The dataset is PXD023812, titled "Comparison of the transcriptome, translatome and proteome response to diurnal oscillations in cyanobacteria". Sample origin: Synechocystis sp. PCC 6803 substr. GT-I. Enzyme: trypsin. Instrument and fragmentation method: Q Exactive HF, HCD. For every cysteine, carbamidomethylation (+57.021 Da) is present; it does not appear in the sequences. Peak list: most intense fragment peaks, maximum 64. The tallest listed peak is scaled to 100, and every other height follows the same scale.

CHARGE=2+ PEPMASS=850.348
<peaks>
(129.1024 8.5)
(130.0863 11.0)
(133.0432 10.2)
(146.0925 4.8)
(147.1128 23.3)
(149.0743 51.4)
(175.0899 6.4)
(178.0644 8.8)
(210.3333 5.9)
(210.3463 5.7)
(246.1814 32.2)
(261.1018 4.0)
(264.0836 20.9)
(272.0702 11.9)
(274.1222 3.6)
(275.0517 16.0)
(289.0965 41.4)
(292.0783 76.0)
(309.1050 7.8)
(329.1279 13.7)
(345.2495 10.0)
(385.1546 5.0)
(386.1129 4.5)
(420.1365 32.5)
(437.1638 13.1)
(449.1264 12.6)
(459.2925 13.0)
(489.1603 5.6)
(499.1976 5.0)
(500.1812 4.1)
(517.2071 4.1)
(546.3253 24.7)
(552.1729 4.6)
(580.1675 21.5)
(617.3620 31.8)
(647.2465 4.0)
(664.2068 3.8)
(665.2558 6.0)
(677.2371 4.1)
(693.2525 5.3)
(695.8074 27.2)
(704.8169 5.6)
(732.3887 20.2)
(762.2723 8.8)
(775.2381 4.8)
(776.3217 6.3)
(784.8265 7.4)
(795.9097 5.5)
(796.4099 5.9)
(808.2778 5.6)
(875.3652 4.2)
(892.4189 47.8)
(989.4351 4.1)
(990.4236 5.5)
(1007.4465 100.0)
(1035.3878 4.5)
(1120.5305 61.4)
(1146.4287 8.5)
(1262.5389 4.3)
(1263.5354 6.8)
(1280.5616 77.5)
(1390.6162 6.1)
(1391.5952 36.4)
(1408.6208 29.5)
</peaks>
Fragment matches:
129.10,y1-H2O
130.09,y1-NH3
133.04,imm C(cam)
147.11,y1
246.18,y2
261.10,CQ-CO internal
264.08,a2
274.12,CL internal
289.10,CQ internal
292.08,b2
345.25,y3
420.14,b3
449.13,CQC internal
459.29,y4
517.21,QCLD internal
546.33,y5
552.17,a4
580.17,b4
617.36,y6
665.26,a5
693.25,b5
695.81,y12-H2O++
704.82,y12++
732.39,y7
776.32,y13-NH3++
784.83,y13++
808.28,b6
892.42,y8
989.44,y9-H2O
990.42,y9-NH3
1007.45,y9
1120.53,y10
1262.54,y11-H2O
1263.54,y11-NH3
1280.56,y11
1390.62,y12-H2O
1391.60,y12-NH3
1408.62,y12
Rank 1: MCQCLDCDASNVVK (confident, 99%)
Elemental formula: C65H110N20O25S4 | Monoisotopic mass: 1698.6834 Da | Bond coverage: 13 of 13 | From protein: Proline--tRNA ligase (proS, P73942) | Residues: 268-281 | Organism: Synechocystis sp.